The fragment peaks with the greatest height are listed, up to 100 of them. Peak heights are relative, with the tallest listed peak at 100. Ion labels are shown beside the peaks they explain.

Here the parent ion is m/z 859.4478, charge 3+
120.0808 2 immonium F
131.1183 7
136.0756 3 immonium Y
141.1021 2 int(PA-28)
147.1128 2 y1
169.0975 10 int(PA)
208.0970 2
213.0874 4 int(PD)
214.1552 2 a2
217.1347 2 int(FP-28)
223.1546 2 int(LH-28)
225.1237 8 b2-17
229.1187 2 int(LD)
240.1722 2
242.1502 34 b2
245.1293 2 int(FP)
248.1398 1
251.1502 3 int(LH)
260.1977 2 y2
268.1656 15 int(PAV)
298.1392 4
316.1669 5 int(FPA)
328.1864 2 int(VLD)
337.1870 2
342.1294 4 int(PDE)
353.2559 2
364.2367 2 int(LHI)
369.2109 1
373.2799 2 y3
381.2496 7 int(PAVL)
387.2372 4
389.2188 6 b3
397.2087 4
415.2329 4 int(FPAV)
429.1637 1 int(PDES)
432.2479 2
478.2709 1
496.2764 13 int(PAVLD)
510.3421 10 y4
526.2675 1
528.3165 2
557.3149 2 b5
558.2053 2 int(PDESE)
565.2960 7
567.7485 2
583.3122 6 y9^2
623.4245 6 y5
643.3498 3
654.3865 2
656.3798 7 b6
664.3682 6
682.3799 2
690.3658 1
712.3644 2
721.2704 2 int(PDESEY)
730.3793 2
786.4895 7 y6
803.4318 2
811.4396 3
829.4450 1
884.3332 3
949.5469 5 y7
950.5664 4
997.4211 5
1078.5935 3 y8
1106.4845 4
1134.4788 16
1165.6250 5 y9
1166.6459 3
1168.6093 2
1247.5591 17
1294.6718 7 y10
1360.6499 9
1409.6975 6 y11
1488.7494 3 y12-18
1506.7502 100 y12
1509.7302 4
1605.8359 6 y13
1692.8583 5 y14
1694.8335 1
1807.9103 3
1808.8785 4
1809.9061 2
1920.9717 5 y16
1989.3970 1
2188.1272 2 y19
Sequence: IQFPAVLDSVPDESEYYLHIIK (0.99)
Formula: C121H182N26O36; Error: +0.2 ppm; Matched intensity: 69%; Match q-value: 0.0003

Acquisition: Species in the dataset: Spodoptera frugiperda and Trichoplusia ni. The proteins had been digested by trypsin. Charge deconvolution was applied to those fragments whose charge was readable.